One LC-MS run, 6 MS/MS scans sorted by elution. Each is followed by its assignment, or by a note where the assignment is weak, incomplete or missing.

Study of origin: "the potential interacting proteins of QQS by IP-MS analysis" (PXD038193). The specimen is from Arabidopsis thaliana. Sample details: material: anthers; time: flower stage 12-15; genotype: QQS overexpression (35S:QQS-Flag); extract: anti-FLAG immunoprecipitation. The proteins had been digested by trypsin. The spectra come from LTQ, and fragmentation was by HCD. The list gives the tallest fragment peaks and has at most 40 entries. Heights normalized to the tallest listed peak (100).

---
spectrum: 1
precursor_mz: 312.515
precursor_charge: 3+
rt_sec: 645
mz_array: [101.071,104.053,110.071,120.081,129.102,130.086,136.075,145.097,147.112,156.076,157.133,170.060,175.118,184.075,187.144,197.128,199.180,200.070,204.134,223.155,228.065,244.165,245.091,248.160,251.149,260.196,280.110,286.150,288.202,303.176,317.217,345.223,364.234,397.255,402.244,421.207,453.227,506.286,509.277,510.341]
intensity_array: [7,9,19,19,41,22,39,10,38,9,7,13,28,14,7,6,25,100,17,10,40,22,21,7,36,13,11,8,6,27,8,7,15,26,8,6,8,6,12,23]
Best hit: KYELVQR
How sure: probable
Bond coverage: 4 of 6
Order taken from the database: K1-E3
Fragment assignments:
imm Q: 101.071
imm Y: 136.075
y_1+: 175.118
y_2-NH3+: 286.150
y_2+: 303.176
y_3+: 402.244
b_3+: 421.207

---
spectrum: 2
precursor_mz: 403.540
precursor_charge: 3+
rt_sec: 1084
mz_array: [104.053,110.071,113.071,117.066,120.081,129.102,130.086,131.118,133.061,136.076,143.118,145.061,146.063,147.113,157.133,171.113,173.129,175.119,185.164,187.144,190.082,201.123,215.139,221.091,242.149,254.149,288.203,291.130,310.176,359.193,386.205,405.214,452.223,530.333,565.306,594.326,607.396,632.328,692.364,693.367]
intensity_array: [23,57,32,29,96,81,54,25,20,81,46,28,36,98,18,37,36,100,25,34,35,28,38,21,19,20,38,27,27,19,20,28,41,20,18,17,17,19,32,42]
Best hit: SGGGIHNYLYK
How sure: probable
Bond coverage: 3 of 10
Order taken from the database: S1-G2, G3-L9
Fragment assignments:
imm H: 110.071
a_2+: 117.066
y_1-H2O+: 129.102
y_1-NH3+: 130.086
imm Y: 136.076
b_2+: 145.061
y_1+: 147.113
y_2+: 310.176

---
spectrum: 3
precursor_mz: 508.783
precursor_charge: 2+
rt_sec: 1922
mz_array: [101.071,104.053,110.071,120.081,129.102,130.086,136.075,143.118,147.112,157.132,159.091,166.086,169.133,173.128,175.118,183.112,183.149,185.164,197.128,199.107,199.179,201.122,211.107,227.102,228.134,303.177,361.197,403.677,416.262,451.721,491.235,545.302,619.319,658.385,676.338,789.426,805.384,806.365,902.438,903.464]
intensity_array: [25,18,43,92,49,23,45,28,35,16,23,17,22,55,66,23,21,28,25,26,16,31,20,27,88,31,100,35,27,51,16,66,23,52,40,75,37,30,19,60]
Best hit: INMLELQR
How sure: secure
Bond coverage: 7 of 7
Order taken from the database: none
Fragment assignments:
imm Q: 101.071
imm M: 104.053
y_1+: 175.118
b_2-NH3+: 211.107
b_2+: 228.134
y_2+: 303.177
y_3+: 416.262
y_4+: 545.302
y_5+: 658.385
y_6+: 789.426
y_7+: 903.464

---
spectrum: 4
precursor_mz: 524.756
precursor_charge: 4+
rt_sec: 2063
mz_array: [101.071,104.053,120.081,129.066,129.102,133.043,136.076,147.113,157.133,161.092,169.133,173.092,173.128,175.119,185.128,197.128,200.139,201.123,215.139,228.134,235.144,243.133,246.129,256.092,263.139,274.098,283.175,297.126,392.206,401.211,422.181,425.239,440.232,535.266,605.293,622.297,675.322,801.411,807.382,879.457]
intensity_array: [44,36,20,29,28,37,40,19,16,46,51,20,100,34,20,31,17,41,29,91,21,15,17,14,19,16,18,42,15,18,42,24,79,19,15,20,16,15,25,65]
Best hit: GADSGAVC(cam)LDGTLPGYHLHR
How sure: uncertain
Fragment assignments:
a_2+: 101.071
b_2+: 129.066
imm C(cam): 133.043
imm Y: 136.076
y_1+: 175.119
GAV internal: 228.134
y_7++: 440.232
y_7+: 879.457

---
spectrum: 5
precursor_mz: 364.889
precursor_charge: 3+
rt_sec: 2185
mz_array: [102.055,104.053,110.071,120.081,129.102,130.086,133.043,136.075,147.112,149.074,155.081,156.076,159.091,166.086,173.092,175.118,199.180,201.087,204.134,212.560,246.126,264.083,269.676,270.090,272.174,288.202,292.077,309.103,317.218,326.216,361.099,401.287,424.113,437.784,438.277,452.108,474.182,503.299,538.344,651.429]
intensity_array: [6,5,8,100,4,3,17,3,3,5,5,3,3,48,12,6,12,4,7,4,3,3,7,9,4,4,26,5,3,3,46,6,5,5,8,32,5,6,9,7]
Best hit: AEQLLHLLR
How sure: secure
Bond coverage: 6 of 8
Order taken from the database: A1-E2, Q3-L4
Fragment assignments:
imm E: 102.055
imm H: 110.071
a_2+: 173.092
y_1+: 175.118
b_2+: 201.087
y_4++: 269.676
y_2+: 288.202
y_5++: 326.216
y_3+: 401.287
y_7-NH3++: 438.277
y_4+: 538.344
y_5+: 651.429

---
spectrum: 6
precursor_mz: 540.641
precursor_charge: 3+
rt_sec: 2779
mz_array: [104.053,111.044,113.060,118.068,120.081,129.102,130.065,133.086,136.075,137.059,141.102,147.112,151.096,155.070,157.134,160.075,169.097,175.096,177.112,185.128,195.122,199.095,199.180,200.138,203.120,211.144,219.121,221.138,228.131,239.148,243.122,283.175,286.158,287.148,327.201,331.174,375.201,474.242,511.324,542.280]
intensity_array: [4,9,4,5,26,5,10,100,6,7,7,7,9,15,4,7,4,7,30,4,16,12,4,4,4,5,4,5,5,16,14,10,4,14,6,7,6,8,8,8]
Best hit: APLILALSENNLSHK
How sure: uncertain
Other candidates: KTDEILRLNNIYK (outside chance)
Another sequence also explains some of the peaks.
Fragment assignments (first sequence):
y_1-H2O+: 129.102
a_2+: 141.102
y_1+: 147.112
b_2+: 169.097